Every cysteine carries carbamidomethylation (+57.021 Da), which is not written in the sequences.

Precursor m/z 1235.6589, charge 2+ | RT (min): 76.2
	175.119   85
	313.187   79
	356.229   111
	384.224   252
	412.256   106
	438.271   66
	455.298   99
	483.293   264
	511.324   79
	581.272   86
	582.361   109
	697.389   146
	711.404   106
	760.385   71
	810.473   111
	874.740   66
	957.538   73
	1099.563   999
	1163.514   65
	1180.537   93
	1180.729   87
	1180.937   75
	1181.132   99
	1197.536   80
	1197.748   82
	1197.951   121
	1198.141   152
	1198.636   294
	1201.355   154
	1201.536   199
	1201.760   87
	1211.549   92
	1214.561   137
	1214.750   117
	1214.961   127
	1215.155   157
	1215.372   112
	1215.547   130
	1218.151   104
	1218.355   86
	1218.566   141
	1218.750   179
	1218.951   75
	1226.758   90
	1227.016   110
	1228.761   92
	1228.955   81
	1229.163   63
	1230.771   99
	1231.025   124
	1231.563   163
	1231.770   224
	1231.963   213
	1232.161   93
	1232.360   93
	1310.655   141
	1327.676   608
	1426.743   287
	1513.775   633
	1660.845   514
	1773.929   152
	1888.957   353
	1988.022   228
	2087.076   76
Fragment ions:
175.12	y1 +R
760.39	y6
1099.56	y9 +PEI
1198.64	y10 +V
1327.68	y11 +E
1426.74	y12 +V
1513.78	y13 +S
1660.85	y14 +F
1773.93	y15 +L
1888.96	y16 +D
1988.02	y17 +V
2087.08	y18 +V
384.22	b5
483.29	b6 +V
582.36	b7 +V
697.39	b8 +D
810.47	b9 +L
957.54	b10 +F
356.23	y3-NH3
1310.66	y11-NH3
455.30	a6
313.19	int(AAGL)
Candidate: AAAGLVVDLFSVEVPEIEEEVVR
Chance of being right: 99%
Runners-up: none close
Modifications: none; Chemical formula: C111H180N26O37; Theoretical neutral mass: 2469.3003 Da; Precursor mass error: +1.2 ppm; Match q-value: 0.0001; Protein's organism: Synechocystis sp.; Precursor neutral mass: 2469.303 Da

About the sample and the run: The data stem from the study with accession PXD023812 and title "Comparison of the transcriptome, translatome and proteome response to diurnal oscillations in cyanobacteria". The specimen is from Synechocystis sp. PCC 6803 substr. GT-I. The sample: strain: PCC 6803 substrain GT-I; material: cells; medium: BG-11; setting: turbidostat photobioreactor, artificial day-night light regime, 7% CO2. Protease for the digest: trypsin. The peptide ions were fragmented by HCD; the mass spectrometer was Q Exactive HF.